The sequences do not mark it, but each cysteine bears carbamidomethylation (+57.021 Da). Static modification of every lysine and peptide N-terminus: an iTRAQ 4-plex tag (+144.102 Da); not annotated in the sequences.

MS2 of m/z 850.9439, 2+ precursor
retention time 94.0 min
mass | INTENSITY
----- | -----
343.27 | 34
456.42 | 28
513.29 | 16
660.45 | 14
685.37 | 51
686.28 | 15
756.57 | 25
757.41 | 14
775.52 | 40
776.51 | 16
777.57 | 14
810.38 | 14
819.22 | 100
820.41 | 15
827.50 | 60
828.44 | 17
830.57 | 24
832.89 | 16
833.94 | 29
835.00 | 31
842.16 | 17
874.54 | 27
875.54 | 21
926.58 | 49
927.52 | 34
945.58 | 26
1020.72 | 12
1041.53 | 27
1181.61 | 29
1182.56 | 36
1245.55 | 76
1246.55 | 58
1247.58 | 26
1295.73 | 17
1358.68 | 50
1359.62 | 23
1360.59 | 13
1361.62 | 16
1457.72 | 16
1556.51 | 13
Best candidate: VVIGM[Oxidation]DVAASEFFR [confident]
Modifications: oxidation on M5; Precursor error: +0.4 ppm; Share of listed intensity explained: 63%; Bond coverage: 9 of 13; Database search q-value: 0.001; Protein match: Alpha-enolase (ENO1, P06733); Observed mass: 1699.873 Da; Order not fixed by the main ion series: S10-R14
Fragment annotation: {"685.37": "y5", "756.57": "y6", "827.50": "y7", "926.58": "y8", "1041.53": "y9", "1245.55": "y11", "1358.68": "y12", "1457.72": "y13", "343.27": "b2", "456.42": "b3", "513.29": "b4", "660.45": "b5", "775.52": "b6", "874.54": "b7", "945.58": "b8", "810.38": "y7-NH3", "842.16": "parent-H2O 2+", "686.28": "y5 13C", "776.51": "b6 13C", "828.44": "y7 13C", "927.52": "y8 13C", "1246.55": "y11 13C", "1359.62": "y12 13C"}

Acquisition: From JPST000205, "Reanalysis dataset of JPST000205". Species sampled: Homo sapiens. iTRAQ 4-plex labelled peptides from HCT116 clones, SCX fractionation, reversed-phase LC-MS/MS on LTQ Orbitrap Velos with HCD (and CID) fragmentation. The sample: strain: HCT116; material: cells; health: colorectal cancer; itraq mix: metastatic clone (116, 117) vs non-metastatic parent clone (114, 115). The enzyme used for digestion was trypsin. Analysis was carried out on LTQ Orbitrap Velos. Fragments were measured at unit resolution, so match them within 0.5 m/z.